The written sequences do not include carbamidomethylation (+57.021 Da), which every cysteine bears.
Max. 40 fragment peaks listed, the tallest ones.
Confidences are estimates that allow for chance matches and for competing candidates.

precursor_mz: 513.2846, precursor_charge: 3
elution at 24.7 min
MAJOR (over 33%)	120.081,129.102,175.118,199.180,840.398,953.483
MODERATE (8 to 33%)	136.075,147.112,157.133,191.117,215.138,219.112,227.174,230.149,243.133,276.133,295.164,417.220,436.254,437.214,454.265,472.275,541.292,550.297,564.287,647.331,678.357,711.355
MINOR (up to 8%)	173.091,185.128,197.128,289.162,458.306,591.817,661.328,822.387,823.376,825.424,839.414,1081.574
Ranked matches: {"LLETKLQ(+0.98)FFQNR": "very strong, 99%"}
Theoretical neutral mass: 1536.8300 Da
Observed mass: 1536.832 Da
Stretches of unproven order: none
What each peak is:
mz,ion
120.08,Imm-F
175.12,y1
199.18,a2
215.14,internal LE-28
227.17,b2
230.15,internal TK
243.13,internal LE
276.13,internal FQ
289.16,y2
417.22,y3
472.28,internal LETK
541.29,y8^2
564.29,y4
591.82,y9^2
647.33,y10-18^2
711.36,y5
823.38,y6-17
840.40,y6
953.48,y7
1081.57,y8

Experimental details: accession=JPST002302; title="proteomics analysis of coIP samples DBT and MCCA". Sample from Mus musculus. The sample: genotype: wild type; treatment: anti-MCCA antibody pull-down. Protease: trypsin. The measurements used Q Exactive as the mass spectrometer and HCD for fragmentation.